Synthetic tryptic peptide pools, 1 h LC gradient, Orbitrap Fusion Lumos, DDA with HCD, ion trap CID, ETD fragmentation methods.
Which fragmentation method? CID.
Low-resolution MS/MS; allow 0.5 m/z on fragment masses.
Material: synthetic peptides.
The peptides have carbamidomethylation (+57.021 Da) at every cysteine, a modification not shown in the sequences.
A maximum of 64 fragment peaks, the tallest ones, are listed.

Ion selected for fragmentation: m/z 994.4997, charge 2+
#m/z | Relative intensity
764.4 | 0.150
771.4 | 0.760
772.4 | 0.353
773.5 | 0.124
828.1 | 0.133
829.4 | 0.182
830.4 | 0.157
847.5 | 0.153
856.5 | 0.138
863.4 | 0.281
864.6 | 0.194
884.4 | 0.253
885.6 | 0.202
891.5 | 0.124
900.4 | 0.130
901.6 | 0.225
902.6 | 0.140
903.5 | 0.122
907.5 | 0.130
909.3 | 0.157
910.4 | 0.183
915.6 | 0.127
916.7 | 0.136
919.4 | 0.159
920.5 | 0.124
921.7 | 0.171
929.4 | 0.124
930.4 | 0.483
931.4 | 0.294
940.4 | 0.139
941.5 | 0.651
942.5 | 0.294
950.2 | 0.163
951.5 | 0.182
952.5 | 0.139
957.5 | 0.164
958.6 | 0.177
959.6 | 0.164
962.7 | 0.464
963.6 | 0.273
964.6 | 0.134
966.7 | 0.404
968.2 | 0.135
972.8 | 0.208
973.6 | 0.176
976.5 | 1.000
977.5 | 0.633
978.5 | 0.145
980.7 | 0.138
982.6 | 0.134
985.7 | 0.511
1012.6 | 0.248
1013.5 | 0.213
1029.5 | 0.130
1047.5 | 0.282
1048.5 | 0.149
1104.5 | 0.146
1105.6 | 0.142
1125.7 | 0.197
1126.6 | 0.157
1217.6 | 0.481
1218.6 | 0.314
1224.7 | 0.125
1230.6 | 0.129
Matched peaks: y7 = 771.4 | y7 13C = 772.4 | b8 = 863.4 | b8 13C = 864.6 | y8 = 884.4 | y9 = 941.5 | y9 13C = 942.5 | b9 = 976.5 | b9 13C = 977.5 | parent-H2O++ = 985.7 | y10 = 1012.6 | b10-H2O = 1029.5 | b10 = 1047.5 | b10 13C = 1048.5 | b11 = 1104.5 | y11 = 1125.7 | y11 13C = 1126.6 | b12 = 1217.6 | b12 13C = 1218.6 | y12 = 1224.7
Suggested sequence: SSDPTEFVLAGLPNLNSAR
How sure: probable, 90%
Modifications: none | Molecular formula: C86H138N24O30 | Calculated monoisotopic mass: 1987.0011 Da | Precursor mass error: -8.2 ppm | Cleavages seen: 6 of 18 | Cleavage: one end was not made by the enzyme | Order not shown by the fragments: S1-F7, P13-R19